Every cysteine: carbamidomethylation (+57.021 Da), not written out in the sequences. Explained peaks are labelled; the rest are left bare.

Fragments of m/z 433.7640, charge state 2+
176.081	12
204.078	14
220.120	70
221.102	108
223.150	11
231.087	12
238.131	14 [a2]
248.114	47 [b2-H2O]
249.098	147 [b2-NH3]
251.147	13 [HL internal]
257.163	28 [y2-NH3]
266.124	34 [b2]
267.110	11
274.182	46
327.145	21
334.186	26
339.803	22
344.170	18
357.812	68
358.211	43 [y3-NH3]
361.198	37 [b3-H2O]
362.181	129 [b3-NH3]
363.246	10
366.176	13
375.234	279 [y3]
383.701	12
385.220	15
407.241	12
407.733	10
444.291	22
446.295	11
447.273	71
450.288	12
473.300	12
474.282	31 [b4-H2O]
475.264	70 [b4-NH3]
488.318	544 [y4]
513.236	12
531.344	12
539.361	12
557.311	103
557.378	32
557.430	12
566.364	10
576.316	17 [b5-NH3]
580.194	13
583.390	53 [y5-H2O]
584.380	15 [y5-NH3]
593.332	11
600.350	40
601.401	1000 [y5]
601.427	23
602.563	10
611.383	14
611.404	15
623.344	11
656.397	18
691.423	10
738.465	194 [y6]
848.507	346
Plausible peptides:
1. QHLITVR [secure]
PTMs: none; Elemental formula: C38H67N13O10; Theoretical neutral mass: 865.5134 Da; Precursor error: +0.1 ppm; Explained intensity: 67%; Backbone bonds with an ion: 4 of 6; From protein: Magnesium and cobalt transport protein CorA (CCNA_03285, A0A0H3CBZ0); Position in protein: 105-111; Precursor neutral mass: 865.513 Da

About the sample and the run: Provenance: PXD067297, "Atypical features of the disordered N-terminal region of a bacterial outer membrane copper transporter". The biological material was derived from Caulobacter vibrioides NA1000. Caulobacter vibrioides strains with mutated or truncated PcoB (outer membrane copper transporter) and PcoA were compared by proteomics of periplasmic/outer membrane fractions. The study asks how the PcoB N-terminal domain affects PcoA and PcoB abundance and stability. Sample details: strain: NA1000; medium: PYE. Peptides were produced with trypsin as the protease. Instrument: timsTOF Pro.